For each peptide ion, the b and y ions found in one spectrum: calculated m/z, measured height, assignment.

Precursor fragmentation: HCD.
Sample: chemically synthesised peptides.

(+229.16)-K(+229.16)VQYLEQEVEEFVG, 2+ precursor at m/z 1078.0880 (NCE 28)
175.108; 0.010 [y2+]
322.176; 0.020 [y3+]
587.428; 0.020 [b1+]
674.405; 0.060 [b7++]
686.497; 0.020 [b2+]
738.927; 0.270 [b8++]
788.461; 0.350 [b9++]
814.555; 0.030 [b3+]
852.982; 0.390 [b10++]
917.504; 1.000 [b11++]
991.038; 0.610 [b12++]
1040.572; 0.300 [b13++]
1090.703; 0.030 [b5+]
1219.745; 0.030 [b6+]
1347.804; 0.010 [b7+]
1476.846; 0.020 [b8+]
1575.915; 0.020 [b9+]

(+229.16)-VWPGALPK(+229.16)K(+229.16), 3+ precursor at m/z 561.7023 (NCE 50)
329.239; 1.000 [b1+]
376.276; 0.470 [y1+]
415.797; 0.160 [y3++]
472.339; 0.070 [y4++]
507.857; 0.010 [y5++]
515.318; 0.370 [b2+]
536.368; 0.030 [y6++]
584.895; 0.080 [y7++]
612.371; 0.020 [b3+]
669.392; 0.170 [b4+]
733.534; 0.060 [y2+]
740.429; 0.110 [b5+]
830.586; 0.280 [y3+]
853.513; 0.020 [b6+]
943.670; 0.020 [y4+]
1071.729; 0.020 [y6+]
1168.782; 0.030 [y7+]

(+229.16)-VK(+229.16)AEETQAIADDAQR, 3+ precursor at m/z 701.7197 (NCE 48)
175.119; 1.000 [y1+]
303.178; 0.090 [y2+]
329.239; 0.300 [b1+]
343.752; 0.160 [b2++]
374.215; 0.920 [y3+]
379.270; 0.120 [b3++]
443.792; 0.280 [b4++]
489.242; 0.360 [y4+]
508.313; 0.240 [b5++]
558.837; 0.140 [b6++]
604.269; 0.040 [y5+]
622.866; 0.180 [b7++]
658.385; 0.060 [b8++]
675.306; 0.080 [y6+]
686.497; 0.050 [b2+]
757.534; 0.020 [b3+]
788.390; 0.050 [y7+]
859.427; 0.040 [y8+]
886.576; 0.030 [b4+]
1015.619; 0.030 [b5+]
1088.533; 0.020 [y10+]
1116.667; 0.010 [b6+]

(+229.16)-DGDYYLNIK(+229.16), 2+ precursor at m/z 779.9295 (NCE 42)
345.197; 0.300 [b1+]
376.276; 0.480 [y1+]
402.219; 0.090 [b2+]
489.360; 0.150 [y2+]
517.246; 1.000 [b3+]
603.403; 0.140 [y3+]
680.309; 0.300 [b4+]
716.487; 0.070 [y4+]
843.372; 0.260 [b5+]
879.550; 0.030 [y5+]
956.456; 0.100 [b6+]
1042.613; 0.020 [y6+]
1070.499; 0.110 [b7+]
1183.583; 0.010 [b8+]
1214.662; 0.010 [y8+]

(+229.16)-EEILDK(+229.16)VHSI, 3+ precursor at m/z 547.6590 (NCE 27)
110.071; 0.311 [imm H]
219.134; 0.144 [y2+]
356.193; 0.267 [y3+]
406.763; 0.111 [y5++]
455.261; 0.033 [y4+]
464.277; 0.033 [y6++]
488.255; 0.044 [b2+]
520.819; 0.022 [y7++]
577.361; 0.033 [y8++]
593.858; 0.322 [b6++]
601.339; 0.056 [b3+]
643.392; 1.000 [b7++]
711.922; 0.189 [b8++]
714.424; 0.022 [b4+]
829.450; 0.056 [b5+]